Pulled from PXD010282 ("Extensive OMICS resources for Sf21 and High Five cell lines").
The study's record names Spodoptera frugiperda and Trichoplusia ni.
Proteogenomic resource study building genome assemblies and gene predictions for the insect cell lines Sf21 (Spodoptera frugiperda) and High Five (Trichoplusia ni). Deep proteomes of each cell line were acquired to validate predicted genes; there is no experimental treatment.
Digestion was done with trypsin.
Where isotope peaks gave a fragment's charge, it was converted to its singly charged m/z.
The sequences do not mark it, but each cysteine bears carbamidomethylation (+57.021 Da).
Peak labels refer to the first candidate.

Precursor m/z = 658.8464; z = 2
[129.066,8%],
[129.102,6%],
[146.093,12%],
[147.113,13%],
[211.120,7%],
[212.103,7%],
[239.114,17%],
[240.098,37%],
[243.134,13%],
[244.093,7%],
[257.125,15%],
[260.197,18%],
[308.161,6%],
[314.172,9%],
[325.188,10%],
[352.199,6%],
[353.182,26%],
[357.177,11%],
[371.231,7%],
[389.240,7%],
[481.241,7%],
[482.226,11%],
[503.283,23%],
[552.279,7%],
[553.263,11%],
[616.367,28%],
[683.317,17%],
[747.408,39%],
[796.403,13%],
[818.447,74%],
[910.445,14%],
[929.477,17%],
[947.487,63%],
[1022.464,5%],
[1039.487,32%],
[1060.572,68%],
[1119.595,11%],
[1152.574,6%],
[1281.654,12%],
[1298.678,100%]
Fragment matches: y(1)-H2O (129.102), y(1) (147.113), b(2)-H2O (239.114), b(2)-NH3 (240.098), internal LE (243.134), internal NE (244.093), b(2) (257.125), y(2) (260.197), internal LEA (314.172), b(3)-H2O (352.199), b(3)-NH3 (353.182), internal LNE (357.177), y(3)-H2O (371.231), y(3) (389.240), b(4)-H2O (481.241), b(4)-NH3 (482.226), y(4) (503.283), b(5)-H2O (552.279), b(5)-NH3 (553.263), y(5) (616.367), b(6)-H2O (683.317), y(6) (747.408), b(7)-H2O (796.403), y(7) (818.447), b(8)-H2O (910.445), y(8)-H2O (929.477), y(8) (947.487), b(9)-H2O (1039.487), y(9) (1060.572), b(10)-H2O (1152.574)
Top hit: QQLEAMLNELK (confidence 99%)
Elemental formula: C56H97N15O19S | Theoretical neutral mass: 1315.6806 Da | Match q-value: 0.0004 | Order not shown by the fragments: none